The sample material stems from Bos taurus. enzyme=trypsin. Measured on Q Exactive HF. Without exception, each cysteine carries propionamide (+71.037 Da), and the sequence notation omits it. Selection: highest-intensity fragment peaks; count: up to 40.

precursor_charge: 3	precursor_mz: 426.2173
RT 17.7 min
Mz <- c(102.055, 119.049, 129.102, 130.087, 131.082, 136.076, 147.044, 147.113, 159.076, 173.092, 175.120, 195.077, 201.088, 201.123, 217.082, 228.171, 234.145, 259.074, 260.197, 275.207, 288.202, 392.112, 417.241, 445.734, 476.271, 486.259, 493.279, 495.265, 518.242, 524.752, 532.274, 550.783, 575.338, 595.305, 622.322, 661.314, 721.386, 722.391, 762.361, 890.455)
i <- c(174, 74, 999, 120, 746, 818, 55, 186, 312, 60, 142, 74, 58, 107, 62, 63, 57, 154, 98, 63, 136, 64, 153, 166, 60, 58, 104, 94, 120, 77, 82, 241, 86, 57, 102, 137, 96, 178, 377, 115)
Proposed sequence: SAEVKTEDELR (near certain)
Molecular formula: C52H89N15O22
Precursor error: -0.5 ppm
Protein: AU RNA binding methylglutaconyl-CoA hydratase (AUH, A0AAA9S6Z7)
Position in protein: 68-78
Organism: Bos taurus
Neutral mass: 1275.630 Da
Stretches of unproven order: none
Fragment assignments: imm(E) = 102.055, a2 = 131.082, b2 = 159.076, int AE-CO = 173.092, y1 = 175.120, int AE = 201.088, int VK = 228.171, y2 = 288.202, y3 = 417.241, y7²⁺ = 445.734, y8-H2O²⁺ = 486.259, y8²⁺ = 495.265, y4 = 532.274, y9-H2O²⁺ = 550.783, y10²⁺ = 595.305, y5 = 661.314, y6 = 762.361, y7 = 890.455